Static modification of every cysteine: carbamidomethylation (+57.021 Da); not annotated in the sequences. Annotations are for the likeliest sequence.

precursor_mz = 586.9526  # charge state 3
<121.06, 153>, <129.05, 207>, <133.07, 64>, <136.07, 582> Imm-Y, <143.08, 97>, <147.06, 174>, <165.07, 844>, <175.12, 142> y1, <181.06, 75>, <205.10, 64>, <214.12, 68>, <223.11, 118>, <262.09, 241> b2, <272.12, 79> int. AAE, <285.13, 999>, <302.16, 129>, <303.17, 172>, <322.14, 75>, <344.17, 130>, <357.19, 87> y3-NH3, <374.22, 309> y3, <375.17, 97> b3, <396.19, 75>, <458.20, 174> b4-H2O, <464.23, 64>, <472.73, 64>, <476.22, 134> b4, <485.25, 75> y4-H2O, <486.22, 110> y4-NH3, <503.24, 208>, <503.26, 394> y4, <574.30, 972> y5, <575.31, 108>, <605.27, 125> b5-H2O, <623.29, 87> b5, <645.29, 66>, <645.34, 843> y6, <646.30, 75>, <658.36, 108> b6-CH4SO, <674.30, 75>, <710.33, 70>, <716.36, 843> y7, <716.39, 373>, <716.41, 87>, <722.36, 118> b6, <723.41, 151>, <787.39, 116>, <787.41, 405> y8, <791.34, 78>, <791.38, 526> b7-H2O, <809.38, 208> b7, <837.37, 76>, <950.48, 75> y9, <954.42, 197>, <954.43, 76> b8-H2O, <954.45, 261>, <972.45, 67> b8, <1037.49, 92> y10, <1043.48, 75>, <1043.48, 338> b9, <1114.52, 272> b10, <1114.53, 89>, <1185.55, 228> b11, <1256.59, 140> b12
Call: NM(+15.99)LTFVSYAAAAEAQR
Confidence in the match: 0.99
Mods: oxidation on M2
Molecular formula: C76H119N21O25S
Bonds covered: 13 of 15
Precursor neutral mass: 1757.836 Da

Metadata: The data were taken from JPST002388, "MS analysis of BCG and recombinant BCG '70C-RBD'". Sample details: organism: Mycobacterium bovis BCG; medium: Sauton medium; extract: SDS-PAGE gel band, in-gel trypsin digest. The peptides result from digestion with trypsin. Measured on TripleTOF 5600.